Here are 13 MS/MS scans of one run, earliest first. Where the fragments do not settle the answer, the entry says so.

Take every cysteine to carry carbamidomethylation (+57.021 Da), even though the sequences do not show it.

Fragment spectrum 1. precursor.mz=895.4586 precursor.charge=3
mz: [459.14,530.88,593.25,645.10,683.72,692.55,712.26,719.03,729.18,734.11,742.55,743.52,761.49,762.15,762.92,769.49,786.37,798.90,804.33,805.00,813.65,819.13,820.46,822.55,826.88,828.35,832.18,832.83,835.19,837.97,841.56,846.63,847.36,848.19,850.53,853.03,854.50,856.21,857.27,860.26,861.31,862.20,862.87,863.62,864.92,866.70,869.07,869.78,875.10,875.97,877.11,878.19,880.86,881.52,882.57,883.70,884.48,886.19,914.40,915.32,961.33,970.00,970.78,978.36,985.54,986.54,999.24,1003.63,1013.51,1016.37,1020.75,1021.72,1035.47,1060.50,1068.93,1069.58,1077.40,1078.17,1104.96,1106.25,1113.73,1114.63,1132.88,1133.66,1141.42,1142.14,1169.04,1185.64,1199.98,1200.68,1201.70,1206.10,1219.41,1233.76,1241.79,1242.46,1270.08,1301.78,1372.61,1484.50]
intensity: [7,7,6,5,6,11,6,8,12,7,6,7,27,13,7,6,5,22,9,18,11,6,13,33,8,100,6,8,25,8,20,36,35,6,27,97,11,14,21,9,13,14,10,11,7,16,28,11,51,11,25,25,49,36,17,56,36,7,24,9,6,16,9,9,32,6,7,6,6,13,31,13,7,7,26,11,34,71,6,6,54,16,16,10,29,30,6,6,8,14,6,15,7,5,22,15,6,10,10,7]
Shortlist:
#1 TTAEKNTNRPAQATSQAGQNRPNTK [99%]
Marked peaks: 459.14 (y4), 985.54 (y9), 1200.68 (y11), 1301.78 (y12), 1372.61 (y13), 835.19 (y16++), 1020.75 (y19++), 1077.40 (y20++), 1206.10 (y22++), 1241.79 (y23++), 828.35 (y23+++), 692.55 (b13++), 850.53 (b16++), 886.19 (b17++), 1219.41 (b23++), 877.11 (b17-H2O++), 914.40 (y8 or b18++), 986.54 (y9 13C), 1201.70 (y11 13C)

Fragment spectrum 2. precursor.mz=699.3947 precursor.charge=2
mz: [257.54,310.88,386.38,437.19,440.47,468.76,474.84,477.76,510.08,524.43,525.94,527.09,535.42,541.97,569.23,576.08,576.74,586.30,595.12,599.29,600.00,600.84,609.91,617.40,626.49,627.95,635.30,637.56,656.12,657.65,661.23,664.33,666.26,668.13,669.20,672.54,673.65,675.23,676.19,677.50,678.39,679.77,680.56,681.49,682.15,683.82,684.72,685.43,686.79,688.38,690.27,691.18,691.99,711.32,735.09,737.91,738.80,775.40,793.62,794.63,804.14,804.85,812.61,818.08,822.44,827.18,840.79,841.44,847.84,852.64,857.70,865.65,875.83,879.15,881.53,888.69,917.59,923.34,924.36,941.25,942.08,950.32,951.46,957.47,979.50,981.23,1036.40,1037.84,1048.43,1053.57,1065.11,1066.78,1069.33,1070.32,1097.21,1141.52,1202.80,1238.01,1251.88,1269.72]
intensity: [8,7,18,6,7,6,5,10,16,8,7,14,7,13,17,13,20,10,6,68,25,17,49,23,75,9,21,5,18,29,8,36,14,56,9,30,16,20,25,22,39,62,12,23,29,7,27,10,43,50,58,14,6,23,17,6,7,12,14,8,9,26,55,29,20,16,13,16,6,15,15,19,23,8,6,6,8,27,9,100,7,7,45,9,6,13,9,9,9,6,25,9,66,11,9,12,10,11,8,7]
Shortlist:
#1 SLKKEHVENSVK [99%]
Marked peaks: 576.08 (y5), 675.23 (y6), 941.25 (y8), 1069.33 (y9), 535.42 (y9++), 599.29 (y10++), 586.30 (b5), 822.44 (b7), 951.46 (b8), 626.49 (b11++), 310.88 (b3-H2O), 569.23 (b5-NH3), 1048.43 (b9-NH3), 690.27 (parent-H2O++), 942.08 (y8 13C), 1070.32 (y9 13C)

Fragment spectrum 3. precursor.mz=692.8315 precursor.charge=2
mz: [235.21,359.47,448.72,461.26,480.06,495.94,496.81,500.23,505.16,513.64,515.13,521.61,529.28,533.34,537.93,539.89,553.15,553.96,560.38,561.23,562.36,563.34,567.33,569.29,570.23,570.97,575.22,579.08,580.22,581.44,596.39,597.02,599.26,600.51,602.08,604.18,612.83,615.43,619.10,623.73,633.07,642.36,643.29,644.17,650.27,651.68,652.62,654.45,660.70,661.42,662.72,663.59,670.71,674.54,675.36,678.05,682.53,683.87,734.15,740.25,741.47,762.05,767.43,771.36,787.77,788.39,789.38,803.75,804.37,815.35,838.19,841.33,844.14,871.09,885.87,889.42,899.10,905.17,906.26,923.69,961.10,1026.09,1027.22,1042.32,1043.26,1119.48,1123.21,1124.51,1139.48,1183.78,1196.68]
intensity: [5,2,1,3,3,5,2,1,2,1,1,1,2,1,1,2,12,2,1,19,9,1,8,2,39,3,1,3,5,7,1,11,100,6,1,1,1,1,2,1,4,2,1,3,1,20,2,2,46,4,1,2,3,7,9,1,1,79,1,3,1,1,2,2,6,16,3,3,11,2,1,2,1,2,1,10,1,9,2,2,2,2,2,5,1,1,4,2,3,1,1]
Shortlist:
#1 M[+15.9949]NPHTPMVTGQR [98%]
Marked peaks: 461.26 (y4), 788.39 (y7), 889.42 (y8), 1123.21 (y10), 619.10 (y11++), 495.94 (b4), 597.02 (b5), 553.15 (y10-H2O++), 579.08 (b5-H2O), 580.22 (b5-NH3), 683.87 (parent-H2O++), 496.81 (b4 13C), 789.38 (y7 13C)

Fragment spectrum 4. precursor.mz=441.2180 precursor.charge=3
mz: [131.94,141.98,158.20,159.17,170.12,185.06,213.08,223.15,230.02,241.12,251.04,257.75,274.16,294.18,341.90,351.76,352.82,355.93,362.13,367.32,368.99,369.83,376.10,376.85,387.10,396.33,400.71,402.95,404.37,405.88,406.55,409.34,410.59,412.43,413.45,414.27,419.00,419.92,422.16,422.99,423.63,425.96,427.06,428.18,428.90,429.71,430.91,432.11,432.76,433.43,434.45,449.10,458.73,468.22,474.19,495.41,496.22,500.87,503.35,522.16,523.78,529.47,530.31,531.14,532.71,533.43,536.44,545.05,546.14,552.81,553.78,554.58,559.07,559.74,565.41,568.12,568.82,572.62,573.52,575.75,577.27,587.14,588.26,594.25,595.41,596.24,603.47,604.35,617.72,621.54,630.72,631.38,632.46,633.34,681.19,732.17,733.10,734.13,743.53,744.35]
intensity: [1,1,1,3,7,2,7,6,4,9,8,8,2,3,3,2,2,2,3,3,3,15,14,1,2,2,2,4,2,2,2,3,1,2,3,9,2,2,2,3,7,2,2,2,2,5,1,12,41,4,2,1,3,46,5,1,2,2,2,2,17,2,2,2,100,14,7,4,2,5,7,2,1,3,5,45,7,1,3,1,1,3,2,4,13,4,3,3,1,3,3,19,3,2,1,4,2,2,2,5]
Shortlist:
#1 WAEALREM[+15.9949]SGR [99%]
Marked peaks: 595.41 (y5), 376.10 (y6++), 432.76 (y7++), 468.22 (y8++), 532.71 (y9++), 568.12 (y10++), 387.10 (b3), 523.78 (y9-H2O++), 596.24 (y5 13C)

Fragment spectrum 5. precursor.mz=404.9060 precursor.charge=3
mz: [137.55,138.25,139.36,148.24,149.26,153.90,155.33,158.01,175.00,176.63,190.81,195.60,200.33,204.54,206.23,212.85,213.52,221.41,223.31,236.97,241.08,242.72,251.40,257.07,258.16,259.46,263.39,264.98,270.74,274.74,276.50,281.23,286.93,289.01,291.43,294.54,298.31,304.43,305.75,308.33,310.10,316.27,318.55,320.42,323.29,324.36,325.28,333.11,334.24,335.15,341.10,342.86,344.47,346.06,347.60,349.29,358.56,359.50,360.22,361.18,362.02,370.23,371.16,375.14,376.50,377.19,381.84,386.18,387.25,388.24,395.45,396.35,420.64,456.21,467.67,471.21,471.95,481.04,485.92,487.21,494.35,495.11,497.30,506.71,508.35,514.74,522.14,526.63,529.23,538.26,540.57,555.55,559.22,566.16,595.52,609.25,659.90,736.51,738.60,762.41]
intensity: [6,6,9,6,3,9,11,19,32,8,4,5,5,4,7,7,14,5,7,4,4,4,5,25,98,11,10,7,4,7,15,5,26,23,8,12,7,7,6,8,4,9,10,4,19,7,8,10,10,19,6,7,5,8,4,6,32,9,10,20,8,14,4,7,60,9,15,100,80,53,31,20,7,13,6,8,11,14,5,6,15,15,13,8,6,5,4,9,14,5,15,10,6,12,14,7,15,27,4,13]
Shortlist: unknown

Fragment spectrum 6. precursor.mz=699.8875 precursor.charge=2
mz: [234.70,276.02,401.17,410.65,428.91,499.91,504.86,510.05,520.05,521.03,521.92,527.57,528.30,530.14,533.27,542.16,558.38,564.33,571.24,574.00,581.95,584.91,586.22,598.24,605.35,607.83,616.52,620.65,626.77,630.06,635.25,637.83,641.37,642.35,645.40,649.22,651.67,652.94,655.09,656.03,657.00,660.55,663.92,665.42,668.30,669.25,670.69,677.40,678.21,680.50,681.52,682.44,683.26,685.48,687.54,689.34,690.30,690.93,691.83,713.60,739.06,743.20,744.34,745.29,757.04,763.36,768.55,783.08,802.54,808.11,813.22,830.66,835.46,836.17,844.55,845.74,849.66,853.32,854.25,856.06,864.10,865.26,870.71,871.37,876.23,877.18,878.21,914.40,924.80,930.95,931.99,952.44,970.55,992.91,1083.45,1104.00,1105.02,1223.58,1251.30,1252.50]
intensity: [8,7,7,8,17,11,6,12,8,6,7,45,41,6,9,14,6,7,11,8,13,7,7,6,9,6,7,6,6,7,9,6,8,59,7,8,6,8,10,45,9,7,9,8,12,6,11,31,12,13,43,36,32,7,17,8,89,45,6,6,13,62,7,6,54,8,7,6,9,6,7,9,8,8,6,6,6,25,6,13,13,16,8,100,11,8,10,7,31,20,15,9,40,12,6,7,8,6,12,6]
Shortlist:
#1 SDLLVQTPEQLR [99%]
Marked peaks: 642.35 (y5), 743.20 (y6), 871.37 (y7), 970.55 (y8), 542.16 (y9++), 428.91 (b4), 528.30 (b5), 757.04 (b7), 853.32 (y7-H2O), 952.44 (y8-H2O), 510.05 (b5-H2O), 401.17 (a4), 656.03 (b6 or y11++), 690.93 (parent-H2O++), 744.34 (y6 13C)

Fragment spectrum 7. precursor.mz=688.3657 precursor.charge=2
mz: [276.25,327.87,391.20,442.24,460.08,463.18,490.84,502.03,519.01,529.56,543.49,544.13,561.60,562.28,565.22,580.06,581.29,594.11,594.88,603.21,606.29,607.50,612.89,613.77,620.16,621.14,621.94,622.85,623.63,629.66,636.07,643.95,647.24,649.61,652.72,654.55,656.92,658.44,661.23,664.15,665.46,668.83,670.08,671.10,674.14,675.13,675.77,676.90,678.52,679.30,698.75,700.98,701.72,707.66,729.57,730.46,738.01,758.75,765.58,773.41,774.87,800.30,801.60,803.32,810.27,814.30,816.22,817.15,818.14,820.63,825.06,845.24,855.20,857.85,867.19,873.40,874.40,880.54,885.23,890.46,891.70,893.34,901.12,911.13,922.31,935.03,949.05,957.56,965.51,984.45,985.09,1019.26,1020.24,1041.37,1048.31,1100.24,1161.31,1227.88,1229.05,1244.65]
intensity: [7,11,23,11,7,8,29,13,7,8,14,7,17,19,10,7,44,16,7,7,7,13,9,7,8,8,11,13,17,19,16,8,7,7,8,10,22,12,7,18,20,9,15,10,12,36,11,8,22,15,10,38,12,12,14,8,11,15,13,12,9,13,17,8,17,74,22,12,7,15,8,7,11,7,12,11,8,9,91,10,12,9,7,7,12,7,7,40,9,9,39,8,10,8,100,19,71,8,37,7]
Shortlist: none found

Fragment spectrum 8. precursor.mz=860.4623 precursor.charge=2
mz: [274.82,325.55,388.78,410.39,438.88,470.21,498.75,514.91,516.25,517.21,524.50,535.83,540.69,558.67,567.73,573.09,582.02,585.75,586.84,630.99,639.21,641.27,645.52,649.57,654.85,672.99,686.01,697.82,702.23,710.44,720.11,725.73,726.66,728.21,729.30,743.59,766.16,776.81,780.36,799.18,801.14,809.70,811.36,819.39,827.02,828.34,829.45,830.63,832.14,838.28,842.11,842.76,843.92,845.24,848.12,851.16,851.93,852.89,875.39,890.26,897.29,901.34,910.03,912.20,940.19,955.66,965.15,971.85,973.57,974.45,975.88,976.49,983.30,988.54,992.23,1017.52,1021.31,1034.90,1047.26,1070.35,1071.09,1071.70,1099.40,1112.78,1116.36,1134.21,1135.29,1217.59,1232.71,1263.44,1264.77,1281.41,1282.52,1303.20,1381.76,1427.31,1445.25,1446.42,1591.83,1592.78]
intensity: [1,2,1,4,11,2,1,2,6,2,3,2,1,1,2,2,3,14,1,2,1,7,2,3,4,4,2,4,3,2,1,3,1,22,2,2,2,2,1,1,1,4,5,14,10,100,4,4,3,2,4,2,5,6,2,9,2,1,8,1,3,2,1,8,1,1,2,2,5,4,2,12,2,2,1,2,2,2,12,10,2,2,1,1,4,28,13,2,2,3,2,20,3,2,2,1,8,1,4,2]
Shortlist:
#1 [-17.0265]-QTLLFSATM[+15.9949]PDQIKK [99%]
Marked peaks: 516.25 (y4), 630.99 (y5), 728.21 (y6), 875.39 (y7), 976.49 (y8), 1047.26 (y9), 1134.21 (y10), 567.73 (y10++), 1281.41 (y11), 641.27 (y11++), 697.82 (y12++), 438.88 (b4), 672.99 (b6), 845.24 (b8), 1116.36 (y10-H2O), 1263.44 (y11-H2O), 827.02 (b8-H2O), 828.34 (b8-NH3), 851.16 (parent-H2O++), 517.21 (y4 13C), 729.30 (y6 13C), 829.45 (b8-NH3 13C), 1135.29 (y10 13C), 1282.52 (y11 13C)

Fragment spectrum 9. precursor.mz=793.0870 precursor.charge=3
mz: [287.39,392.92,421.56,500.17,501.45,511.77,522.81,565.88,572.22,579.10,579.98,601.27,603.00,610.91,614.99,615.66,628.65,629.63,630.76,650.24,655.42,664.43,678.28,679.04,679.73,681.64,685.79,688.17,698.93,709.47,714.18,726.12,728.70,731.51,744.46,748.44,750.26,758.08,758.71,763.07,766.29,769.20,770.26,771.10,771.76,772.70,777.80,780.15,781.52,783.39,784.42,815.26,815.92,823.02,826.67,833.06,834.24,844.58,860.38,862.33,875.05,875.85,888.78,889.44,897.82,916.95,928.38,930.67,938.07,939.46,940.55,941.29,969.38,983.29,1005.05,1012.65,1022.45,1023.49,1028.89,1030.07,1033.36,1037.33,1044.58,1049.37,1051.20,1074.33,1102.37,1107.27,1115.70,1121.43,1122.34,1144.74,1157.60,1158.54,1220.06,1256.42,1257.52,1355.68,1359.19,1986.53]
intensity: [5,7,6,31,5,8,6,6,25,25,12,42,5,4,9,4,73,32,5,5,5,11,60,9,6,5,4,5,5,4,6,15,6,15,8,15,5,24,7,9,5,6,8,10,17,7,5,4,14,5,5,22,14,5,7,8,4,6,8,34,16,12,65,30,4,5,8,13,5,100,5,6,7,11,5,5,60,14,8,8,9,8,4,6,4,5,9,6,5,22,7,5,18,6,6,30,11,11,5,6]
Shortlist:
#1 TGEKPRDFLIVVCNFTPVER [99%]
Marked peaks: 500.17 (y4), 601.27 (y5), 748.44 (y6), 862.33 (y7), 1022.45 (y8), 511.77 (y8++), 1121.43 (y9), 610.91 (y10++), 1044.58 (b9), 522.81 (b9++), 1157.60 (b10), 579.10 (b10++), 628.65 (b11++), 1355.68 (b12), 678.28 (b12++), 758.08 (b13++), 815.26 (b14++), 888.78 (b15++), 939.46 (b16++), 1037.33 (b18++), 1102.37 (b19++), 766.29 (b7-H2O), 930.67 (b16-H2O++), 1023.49 (y8 13C), 1122.34 (y9 13C), 1158.54 (b10 13C)

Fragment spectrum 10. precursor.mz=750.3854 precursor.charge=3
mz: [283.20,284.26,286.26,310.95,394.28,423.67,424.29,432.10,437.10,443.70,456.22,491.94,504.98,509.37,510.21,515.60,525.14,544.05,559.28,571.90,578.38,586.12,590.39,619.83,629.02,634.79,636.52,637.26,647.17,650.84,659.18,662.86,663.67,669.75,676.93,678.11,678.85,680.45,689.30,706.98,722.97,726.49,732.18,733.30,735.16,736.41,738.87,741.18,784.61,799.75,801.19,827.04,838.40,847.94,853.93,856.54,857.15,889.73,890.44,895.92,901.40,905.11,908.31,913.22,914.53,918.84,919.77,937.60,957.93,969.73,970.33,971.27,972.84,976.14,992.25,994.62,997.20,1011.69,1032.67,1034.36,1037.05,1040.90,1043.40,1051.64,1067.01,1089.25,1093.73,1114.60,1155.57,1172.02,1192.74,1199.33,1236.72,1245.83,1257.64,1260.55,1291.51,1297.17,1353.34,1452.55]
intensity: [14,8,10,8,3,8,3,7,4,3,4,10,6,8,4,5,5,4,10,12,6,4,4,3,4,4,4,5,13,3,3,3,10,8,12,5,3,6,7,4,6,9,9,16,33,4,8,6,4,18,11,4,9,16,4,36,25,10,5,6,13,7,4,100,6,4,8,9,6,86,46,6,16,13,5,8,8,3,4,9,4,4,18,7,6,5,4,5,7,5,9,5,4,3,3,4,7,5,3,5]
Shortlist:
#1 YFILNNEVLGM[+15.9949]VHQWQNK [85%]
#2 another sequence or form [15%]
Marked peaks: 629.02 (y10++), 799.75 (y13++), 856.54 (y14++), 571.90 (y14+++), 913.22 (y15++), 969.73 (y16++), 310.95 (b2), 424.29 (b3), 838.40 (b14++), 847.94 (y14-H2O++), 283.20 (a2), 647.17 (y16+++ or b11-H2O++)

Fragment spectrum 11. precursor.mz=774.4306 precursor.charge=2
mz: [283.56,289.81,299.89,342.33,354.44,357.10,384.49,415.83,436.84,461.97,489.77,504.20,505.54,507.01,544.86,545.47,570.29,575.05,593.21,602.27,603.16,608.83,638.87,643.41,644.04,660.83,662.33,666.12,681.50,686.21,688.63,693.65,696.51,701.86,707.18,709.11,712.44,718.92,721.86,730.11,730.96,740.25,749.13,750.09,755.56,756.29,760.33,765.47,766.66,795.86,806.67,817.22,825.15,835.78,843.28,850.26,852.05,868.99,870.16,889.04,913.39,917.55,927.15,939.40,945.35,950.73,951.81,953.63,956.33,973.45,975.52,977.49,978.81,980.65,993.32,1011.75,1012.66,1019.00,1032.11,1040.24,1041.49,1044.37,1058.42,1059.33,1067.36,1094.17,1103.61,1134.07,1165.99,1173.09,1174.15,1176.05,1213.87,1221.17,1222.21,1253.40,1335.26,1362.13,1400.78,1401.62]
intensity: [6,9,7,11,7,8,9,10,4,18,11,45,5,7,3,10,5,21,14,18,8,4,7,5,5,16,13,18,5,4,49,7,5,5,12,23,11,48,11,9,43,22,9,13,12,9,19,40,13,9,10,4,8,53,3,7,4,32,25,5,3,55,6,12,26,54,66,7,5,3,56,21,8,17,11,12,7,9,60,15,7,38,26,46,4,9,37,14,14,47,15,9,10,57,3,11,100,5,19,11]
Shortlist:
#1 VINYLQEIAEEVK [60%]
#2 another sequence or form [40%]
Marked peaks: 504.20 (y4), 575.05 (y5), 817.22 (y7), 945.35 (y8), 1058.42 (y9), 1221.17 (y10), 1335.26 (y11), 973.45 (b8), 1044.37 (b9), 357.10 (y3-H2O), 927.15 (y8-H2O), 843.28 (b7-NH3), 956.33 (b8-NH3), 461.97 (a4), 765.47 (parent-H2O++), 1222.21 (y10 13C)

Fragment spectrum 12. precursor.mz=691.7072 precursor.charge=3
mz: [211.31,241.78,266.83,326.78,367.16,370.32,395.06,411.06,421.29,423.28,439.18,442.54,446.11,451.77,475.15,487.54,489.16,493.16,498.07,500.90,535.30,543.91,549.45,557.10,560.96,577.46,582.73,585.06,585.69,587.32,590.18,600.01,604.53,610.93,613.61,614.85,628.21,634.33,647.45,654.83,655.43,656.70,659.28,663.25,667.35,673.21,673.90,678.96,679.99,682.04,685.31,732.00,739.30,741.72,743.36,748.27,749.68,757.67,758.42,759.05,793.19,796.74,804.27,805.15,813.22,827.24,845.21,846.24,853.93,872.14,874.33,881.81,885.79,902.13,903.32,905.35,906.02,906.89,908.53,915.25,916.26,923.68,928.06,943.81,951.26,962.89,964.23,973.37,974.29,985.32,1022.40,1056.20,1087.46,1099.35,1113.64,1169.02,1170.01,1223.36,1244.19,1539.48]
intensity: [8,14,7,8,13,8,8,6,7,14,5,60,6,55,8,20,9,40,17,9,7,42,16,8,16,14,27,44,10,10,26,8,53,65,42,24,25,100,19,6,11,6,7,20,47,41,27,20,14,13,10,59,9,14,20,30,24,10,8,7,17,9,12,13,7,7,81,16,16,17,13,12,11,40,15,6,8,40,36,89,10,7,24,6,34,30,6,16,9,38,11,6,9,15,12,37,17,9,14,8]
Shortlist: unassigned

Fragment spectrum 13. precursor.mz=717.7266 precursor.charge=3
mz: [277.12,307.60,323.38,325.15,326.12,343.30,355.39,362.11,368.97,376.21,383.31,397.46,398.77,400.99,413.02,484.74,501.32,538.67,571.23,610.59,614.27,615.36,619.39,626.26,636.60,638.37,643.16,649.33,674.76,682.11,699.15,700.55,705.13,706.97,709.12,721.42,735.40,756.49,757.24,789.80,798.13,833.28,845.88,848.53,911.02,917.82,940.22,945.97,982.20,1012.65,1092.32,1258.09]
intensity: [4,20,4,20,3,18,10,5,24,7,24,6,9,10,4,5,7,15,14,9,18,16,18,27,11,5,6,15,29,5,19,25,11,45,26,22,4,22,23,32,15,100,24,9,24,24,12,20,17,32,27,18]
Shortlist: no reliable match

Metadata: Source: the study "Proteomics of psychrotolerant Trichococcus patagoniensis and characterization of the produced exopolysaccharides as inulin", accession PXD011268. This sample is of Trichococcus patagoniensis origin. Protease for the digest: trypsin. The fragmentation method was CID, and the measurements were made on LTQ Orbitrap. Low-resolution MS/MS; allow 0.5 m/z on fragment masses.